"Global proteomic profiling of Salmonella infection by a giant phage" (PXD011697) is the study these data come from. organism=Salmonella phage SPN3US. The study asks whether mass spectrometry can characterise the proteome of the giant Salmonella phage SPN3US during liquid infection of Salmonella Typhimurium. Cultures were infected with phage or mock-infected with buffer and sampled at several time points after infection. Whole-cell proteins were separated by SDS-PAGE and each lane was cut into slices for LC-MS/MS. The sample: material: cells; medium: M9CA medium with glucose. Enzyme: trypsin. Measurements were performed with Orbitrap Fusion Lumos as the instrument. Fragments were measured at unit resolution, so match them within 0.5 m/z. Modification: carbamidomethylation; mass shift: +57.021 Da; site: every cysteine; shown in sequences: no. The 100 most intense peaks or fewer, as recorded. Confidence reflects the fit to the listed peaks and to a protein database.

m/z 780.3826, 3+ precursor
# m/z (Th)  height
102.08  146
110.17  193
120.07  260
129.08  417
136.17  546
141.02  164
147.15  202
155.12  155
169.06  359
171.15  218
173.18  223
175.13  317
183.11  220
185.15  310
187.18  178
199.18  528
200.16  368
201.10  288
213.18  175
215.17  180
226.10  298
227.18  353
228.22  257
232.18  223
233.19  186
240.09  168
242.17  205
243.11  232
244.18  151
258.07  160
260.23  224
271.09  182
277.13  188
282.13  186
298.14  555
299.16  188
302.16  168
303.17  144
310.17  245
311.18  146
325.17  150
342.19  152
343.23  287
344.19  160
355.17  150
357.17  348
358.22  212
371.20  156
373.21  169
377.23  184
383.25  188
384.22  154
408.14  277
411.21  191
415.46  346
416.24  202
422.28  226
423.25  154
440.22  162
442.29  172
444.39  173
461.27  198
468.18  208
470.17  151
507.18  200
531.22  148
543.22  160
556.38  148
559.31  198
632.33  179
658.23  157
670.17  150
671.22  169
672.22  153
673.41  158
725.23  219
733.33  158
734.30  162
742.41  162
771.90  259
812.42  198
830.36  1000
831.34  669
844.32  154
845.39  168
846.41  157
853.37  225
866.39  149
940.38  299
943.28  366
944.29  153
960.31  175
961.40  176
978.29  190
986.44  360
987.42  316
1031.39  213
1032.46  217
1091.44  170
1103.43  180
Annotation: 129.08 y1-18 | 136.17 immonium Y | 147.15 y1 | 243.11 y2-17 | 260.23 y2 | 357.17 y3 | 408.14 b3 | 507.18 b4 | 531.22 y5 | 632.33 y6 | 670.17 b5 | 733.33 y7 | 812.42 y8-18 | 830.36 y8 | 831.34 y8 13C | 943.28 b7 | 944.29 b7 13C | 986.44 y10
Rank 1: M(+15.99)EMVYCLPAELGVPTTSSPLK
Confidence in the match: 65%
Next best: MEM(+15.99)VYCLPAELGVPTTSSPLK [35%]
Positional isomers that this scan does not fully resolve.
Neutral mass: 2338.126 Da